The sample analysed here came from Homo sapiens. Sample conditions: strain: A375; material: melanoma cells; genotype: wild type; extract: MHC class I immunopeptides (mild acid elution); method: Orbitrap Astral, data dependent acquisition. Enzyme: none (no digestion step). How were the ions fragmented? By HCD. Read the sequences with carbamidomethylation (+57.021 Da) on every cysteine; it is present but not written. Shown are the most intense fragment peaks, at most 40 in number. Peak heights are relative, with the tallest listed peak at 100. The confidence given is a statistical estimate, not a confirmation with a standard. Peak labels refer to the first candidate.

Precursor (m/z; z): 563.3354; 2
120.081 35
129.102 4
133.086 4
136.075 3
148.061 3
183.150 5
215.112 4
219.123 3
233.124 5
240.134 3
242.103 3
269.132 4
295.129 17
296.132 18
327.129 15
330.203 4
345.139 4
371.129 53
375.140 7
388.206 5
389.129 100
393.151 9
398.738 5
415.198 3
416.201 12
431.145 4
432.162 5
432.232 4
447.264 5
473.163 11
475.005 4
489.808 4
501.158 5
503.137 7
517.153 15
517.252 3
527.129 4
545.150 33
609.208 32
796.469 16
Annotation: 330.203 -> y(3); 796.469 -> b(8); 398.738 -> b(8)²⁺; 447.264 -> b(9)²⁺
Best hit: GKLVINGNPIT, uncertain, 60%
Precursor neutral mass: 1124.656 Da